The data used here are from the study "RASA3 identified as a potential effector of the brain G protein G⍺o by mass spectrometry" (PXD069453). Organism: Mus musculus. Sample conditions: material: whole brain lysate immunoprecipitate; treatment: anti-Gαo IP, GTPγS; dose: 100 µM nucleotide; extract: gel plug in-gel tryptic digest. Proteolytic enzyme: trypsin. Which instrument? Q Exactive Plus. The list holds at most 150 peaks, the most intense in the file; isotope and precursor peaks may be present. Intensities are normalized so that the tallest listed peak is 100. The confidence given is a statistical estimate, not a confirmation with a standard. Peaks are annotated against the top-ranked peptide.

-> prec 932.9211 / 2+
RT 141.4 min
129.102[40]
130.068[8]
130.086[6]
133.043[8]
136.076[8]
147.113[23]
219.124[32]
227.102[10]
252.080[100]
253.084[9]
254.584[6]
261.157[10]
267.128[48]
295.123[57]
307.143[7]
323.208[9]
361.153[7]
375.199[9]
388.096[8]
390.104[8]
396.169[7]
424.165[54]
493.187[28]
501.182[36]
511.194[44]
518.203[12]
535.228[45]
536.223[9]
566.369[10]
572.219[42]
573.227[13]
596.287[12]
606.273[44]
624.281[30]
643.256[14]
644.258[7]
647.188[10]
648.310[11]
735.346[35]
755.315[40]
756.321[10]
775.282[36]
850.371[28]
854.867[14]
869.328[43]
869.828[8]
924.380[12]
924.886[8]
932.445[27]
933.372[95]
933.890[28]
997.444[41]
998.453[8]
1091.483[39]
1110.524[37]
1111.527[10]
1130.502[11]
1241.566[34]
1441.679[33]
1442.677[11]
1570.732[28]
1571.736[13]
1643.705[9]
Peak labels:
- 147.113: y_1 +K
- 261.157: y_2 +N
- 375.199: y_3 +N
- 535.228: y_4 +C[+57.0215]
- 648.310: y_5 +I
- 735.346: y_6 +S
- 850.371: y_7 +D
- 997.444: y_8 +F
- 1110.524: y_9 +L
- 1241.566: y_10 +M
- 1441.679: y_12 +SL
- 1570.732: y_13 +E
- 295.123: b_2 +[+26.0157]-MH
- 424.165: b_3 +E
- 511.194: b_4 +S
- 624.281: b_5 +L
- 755.315: b_6 +M
- 1130.502: b_9 +LFD
- 129.102: y_1-H2O
- 130.086: y_1-NH3
- 518.203: y_4-NH3
- 493.187: b_4-H2O
- 606.273: b_5-H2O
- 130.068: a_1
- 267.128: a_2
- 396.169: a_3
- 596.287: a_5
- 361.153: SIC[+57.0215] internal
- 133.043: imm. C(cam)
- 756.321: b_6 13C
- 998.453: y_8 13C
- 1111.527: y_9 13C
- 1442.677: y_12 13C
- 1571.736: y_13 13C
Peptide matches: {"[+26.0157]-MHESLMLFDSIC[+57.0215]NNK": "90%"}
Precursor error: -2.2 ppm | Bond coverage: 13 of 14 | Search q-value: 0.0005 | Protein: Guanine nucleotide-binding protein G(o) subunit alpha (Gnao1, P18872) | Organism: Mus musculus | Measured neutral mass: 1863.828 Da | Order taken from the database: M1-H2